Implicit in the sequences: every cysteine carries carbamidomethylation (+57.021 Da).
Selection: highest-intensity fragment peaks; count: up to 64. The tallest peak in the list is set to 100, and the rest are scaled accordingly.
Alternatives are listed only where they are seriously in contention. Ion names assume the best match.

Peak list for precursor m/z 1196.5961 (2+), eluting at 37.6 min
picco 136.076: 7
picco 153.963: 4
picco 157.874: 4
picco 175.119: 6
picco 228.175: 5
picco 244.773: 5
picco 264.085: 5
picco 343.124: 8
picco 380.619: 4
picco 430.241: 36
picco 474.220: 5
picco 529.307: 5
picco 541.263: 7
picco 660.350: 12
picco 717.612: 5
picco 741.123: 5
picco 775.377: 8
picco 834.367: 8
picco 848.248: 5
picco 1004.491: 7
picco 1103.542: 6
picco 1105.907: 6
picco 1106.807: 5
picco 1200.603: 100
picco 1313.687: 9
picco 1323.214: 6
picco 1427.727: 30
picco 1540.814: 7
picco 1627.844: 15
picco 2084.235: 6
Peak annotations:
- imm Y, 136.076
- y1, 175.119
- y4, 430.241
- b5, 474.220
- y5, 529.307
- internal PVTQD, 541.263
- y6, 660.350
- y7, 775.377
- b8-H2O, 834.367
- y9, 1004.491
- y10, 1103.542
- y11, 1200.603
- y12, 1313.687
- y13, 1427.727
- y14, 1540.814
- y15, 1627.844
Possible sequences:
* LSDSAYQSINIPVTQDMVPSAR (99%)
Modified residues: none | Precursor error: +1.5 ppm | Explained intensity: 79% | Bonds covered: 13 of 21 | Measured neutral mass: 2391.178 Da

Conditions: The digestion used trypsin. The mass spectrometer was Q Exactive.